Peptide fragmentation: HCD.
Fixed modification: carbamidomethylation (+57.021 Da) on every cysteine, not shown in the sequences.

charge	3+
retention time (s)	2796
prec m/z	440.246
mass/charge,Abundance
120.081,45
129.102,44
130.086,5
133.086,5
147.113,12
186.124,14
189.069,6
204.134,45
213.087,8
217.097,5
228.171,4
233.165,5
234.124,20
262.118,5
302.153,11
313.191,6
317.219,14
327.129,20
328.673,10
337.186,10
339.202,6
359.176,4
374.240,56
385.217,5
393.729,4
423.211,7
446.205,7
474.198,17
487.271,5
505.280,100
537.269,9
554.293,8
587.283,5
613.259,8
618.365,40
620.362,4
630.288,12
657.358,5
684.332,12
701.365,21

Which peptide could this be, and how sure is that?
VKPDNFLMGLGK
Reliability: very high
Also possible: none

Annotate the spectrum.
120.08: imm. F, 129.10: y1-H2O, 130.09: y1-NH3, 147.11: y1, 186.12: y2-H2O, 189.07: int(MG), 204.13: y2, 213.09: int(PD), 228.17: b2, 234.12: int(NF-CO), 262.12: int(NF), 302.15: int(LMG), 317.22: y3, 327.13: int(PDN), 359.18: int(MGLG), 374.24: y4, 474.20: int(PDNF), 505.28: y5, 537.27: b5-NH3, 554.29: b5, 587.28: int(PDNFL), 618.37: y6, 684.33: b6-NH3, 701.37: b6

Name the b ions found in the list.
b2, b5 and b6.

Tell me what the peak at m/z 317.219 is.
m/z: 317.219 | Ion: y3 | Description: the last 3 residues (LGK), charge 1+

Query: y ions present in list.
y1, y2, y3, y4, y5 and y6.